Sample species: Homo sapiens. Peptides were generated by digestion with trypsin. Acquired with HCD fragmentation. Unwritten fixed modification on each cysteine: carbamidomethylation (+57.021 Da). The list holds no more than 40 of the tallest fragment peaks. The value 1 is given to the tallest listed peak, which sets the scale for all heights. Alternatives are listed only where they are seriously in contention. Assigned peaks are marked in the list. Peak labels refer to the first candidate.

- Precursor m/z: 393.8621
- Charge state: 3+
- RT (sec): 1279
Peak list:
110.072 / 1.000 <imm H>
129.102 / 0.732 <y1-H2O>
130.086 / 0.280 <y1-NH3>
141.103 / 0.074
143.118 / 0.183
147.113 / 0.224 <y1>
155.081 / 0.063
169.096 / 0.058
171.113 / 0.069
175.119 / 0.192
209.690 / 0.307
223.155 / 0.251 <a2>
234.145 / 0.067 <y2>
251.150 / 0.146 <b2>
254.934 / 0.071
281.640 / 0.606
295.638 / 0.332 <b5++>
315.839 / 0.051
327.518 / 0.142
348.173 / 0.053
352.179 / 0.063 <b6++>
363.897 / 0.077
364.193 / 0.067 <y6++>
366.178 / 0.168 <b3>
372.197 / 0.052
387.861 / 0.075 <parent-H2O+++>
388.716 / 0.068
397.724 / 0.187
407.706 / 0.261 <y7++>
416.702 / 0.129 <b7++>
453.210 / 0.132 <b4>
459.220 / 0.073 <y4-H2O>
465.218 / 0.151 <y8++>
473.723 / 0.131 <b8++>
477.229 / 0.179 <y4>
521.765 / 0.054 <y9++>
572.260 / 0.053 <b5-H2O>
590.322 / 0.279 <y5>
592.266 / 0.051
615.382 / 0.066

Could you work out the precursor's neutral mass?
It comes to 1178.564 Da, via (m/z − 1.00728) × 3.

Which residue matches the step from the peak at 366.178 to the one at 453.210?
The observed gap, 87.032, agrees with the residue mass of serine (S), 87.032.

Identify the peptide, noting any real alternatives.
HIDSHLENSK
Confidence in the match: very strong, 99%

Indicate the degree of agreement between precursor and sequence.
The theoretical value, m/z 393.8633, yields a relative error of -3.0 ppm.

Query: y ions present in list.
y1, y2, y4, y5, y6, y7, y8 and y9.

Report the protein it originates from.
TANK-binding kinase 1-binding protein 1 (TBKBP1, A7MCY6), residues 605 to 614.

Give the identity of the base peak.
At m/z 110.072: imm H, corresponding to the immonium ion of histidine.